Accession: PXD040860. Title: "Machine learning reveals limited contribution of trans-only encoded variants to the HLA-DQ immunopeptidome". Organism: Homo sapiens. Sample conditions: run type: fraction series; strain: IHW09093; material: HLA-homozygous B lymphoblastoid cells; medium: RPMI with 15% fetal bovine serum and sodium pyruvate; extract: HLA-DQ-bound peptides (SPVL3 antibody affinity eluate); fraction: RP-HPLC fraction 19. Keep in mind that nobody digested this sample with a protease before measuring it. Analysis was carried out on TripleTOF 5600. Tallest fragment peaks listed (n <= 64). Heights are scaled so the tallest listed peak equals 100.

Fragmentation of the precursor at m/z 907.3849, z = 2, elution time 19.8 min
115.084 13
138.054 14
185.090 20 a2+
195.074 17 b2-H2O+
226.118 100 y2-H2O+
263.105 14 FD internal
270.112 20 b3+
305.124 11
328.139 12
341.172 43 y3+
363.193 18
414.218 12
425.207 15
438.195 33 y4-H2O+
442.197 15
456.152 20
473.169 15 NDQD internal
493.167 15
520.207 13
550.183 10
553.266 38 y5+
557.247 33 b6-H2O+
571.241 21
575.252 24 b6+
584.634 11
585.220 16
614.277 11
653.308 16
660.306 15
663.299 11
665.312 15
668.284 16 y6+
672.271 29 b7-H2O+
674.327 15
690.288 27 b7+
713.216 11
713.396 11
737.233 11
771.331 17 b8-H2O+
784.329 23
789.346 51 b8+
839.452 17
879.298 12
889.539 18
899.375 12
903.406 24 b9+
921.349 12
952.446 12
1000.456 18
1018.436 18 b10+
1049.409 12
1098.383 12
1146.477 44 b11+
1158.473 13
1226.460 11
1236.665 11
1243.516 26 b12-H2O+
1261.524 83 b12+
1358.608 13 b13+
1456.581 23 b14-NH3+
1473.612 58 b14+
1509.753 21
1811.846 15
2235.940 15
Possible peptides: {"DPGASFDVNDQDPDPQP": 0.99}
Elemental formula: C76H108N20O32; Calculated monoisotopic mass: 1812.7439 Da; Precursor mass error: +6.3 ppm; Cleavages seen: 10 of 16; Source protein: Furin (FURIN, P09958); Position in protein: 168-184; Organism: Homo sapiens; Precursor neutral mass: 1812.755 Da; Residues whose order the peaks leave open: D1-G3, A4-F6, P15-P17